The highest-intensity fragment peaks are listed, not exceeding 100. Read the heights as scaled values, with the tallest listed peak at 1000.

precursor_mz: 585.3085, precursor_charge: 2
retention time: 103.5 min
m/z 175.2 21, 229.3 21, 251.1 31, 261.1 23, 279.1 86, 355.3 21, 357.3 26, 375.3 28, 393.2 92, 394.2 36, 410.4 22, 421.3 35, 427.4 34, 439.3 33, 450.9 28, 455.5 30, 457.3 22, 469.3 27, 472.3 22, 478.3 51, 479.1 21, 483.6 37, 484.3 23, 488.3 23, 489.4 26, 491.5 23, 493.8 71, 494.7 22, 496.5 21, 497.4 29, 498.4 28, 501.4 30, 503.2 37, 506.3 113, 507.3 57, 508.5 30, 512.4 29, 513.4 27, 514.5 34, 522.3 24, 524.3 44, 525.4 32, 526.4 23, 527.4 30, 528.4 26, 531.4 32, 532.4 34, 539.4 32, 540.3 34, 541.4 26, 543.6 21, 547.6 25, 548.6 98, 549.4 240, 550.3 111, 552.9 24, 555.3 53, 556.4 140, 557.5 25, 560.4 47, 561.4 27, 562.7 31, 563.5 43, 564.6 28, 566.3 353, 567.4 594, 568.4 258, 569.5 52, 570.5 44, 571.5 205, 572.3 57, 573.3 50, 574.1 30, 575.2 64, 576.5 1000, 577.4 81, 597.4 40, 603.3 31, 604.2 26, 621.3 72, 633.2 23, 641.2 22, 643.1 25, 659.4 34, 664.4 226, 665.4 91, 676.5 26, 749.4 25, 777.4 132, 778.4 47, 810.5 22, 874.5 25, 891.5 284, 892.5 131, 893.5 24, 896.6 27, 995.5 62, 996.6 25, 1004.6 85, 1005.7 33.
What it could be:
#1 [+27.9949]-HINIDQFVR: 0.85
#2 something unlisted: 0.15
Theoretical neutral mass: 1168.5989 Da | Error: +3.0 ppm | Share of listed intensity explained: 43% | Organism: Homo sapiens | Measured neutral mass: 1168.602 Da
Peak identities: 175.2: y1 | 251.1: a2 | 261.1: b2-H2O | 279.1: b2 | 393.2: b3 | 421.3: y3 | 488.3: b4-H2O | 506.3: b4 | 549.4: y4 | 550.3: y4 isotope | 576.5: parent-H2O++ | 603.3: b5-H2O | 621.3: b5 | 664.4: y5 | 665.4: y5 isotope | 749.4: b6 | 777.4: y6 | 778.4: y6 isotope | 891.5: y7 | 892.5: y7 isotope | 995.5: b8 | 996.6: b8 isotope | 1004.6: y8 | 1005.7: y8 isotope

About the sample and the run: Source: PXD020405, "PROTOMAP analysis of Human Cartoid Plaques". The sample is from Homo sapiens. Sample conditions: material: carotid atherosclerotic plaque tissue; clinical group: carotid atherosclerosis; method: SDS-PAGE in-gel tryptic digest, label-free LC-MS/MS; fraction: gel band 1. Digestion protease: trypsin. The spectra were recorded with CID fragmentation. Fragment masses are of low resolution, good to about 0.5 m/z.